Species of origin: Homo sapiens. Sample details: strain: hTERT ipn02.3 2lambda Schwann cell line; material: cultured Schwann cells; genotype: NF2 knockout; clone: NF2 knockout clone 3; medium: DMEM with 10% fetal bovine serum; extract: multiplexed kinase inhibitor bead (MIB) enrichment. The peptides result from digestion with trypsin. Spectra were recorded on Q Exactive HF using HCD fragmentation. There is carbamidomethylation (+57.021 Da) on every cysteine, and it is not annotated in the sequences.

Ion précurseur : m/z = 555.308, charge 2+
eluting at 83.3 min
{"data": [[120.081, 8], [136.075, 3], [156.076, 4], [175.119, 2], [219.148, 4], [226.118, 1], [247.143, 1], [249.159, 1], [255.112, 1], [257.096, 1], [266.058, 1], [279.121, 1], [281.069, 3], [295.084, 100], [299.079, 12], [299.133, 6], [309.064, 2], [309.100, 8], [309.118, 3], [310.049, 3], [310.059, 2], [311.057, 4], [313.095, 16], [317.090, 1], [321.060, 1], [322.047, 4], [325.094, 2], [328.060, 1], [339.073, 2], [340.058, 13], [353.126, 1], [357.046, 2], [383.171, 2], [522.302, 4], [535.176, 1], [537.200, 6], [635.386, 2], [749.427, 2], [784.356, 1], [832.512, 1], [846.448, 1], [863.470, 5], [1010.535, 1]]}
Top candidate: VFNNISFLR
Confidence: 90%
Modifications: none; Molecular formula: C52H80N14O13; Theoretical neutral mass: 1108.6029 Da; Intensity explained: 13%; Cleavages seen: 6 of 8; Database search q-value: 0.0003; Protein: Serine/threonine-protein kinase TBK1 (TBK1, Q9UHD2); Taxon: Homo sapiens
Fragment ions: 120.081 is immonium F; 863.470 is y7; 522.302 is y4; 219.148 is a2; 175.119 is y1; 749.427 is y6; 635.386 is y5; 1010.535 is y8; 247.143 is b2; 846.448 is y7-NH3